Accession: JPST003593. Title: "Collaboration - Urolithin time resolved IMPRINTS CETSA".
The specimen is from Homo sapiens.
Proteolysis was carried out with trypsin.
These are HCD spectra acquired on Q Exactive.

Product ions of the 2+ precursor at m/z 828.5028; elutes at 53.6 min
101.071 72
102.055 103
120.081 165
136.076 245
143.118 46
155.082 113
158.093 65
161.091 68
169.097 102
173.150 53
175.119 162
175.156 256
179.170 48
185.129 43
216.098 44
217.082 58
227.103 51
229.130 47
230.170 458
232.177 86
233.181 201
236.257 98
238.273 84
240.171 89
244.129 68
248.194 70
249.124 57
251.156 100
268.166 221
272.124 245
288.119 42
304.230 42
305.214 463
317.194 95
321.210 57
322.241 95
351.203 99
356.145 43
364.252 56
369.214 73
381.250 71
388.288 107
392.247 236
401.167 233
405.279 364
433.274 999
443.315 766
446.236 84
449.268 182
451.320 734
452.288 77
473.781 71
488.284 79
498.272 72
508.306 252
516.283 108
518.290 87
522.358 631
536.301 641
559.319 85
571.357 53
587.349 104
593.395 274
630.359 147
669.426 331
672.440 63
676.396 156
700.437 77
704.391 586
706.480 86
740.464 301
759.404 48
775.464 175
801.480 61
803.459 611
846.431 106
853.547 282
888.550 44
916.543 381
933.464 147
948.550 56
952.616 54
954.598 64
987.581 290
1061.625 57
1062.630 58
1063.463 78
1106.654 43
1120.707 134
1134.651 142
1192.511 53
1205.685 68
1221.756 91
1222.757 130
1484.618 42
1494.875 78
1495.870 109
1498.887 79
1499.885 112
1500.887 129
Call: [+304.2071]-SGSPAVLAFAK[+304.2071] 99%
Calculated mass: 1654.9903 Da
Share of listed intensity explained: 45%
Backbone bonds with an ion: 9 of 10
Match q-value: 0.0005
Protein's organism: Homo sapiens
Neutral mass: 1654.991 Da
Peak identities: y1 451.320, y2 522.358, y3 669.426, y4 740.464, y5 853.547, y6 952.616, y8 1120.707, b1 392.247, b2 449.268, b3 536.301, b5 704.391, b6 803.459, b7 916.543, b8 987.581, b9 1134.651, b10 1205.685, b3-H2O 518.290, a1 364.252, a3 508.306, a5 676.396, a6 775.464, a7 888.550, a9 1106.654, internal PAV 268.166, internal PAVL 381.250, internal PAVLA 452.288, Imm-F 120.081, tag ion 305.214
Another precursor seems to contribute: [+304.2071]-QPGITFIAAK[+304.2071] (2+), giving b3 587.349, y3 593.395, b4 700.437, y4 706.480, b5 801.480, b6 948.550, y6 954.598, y9 1221.756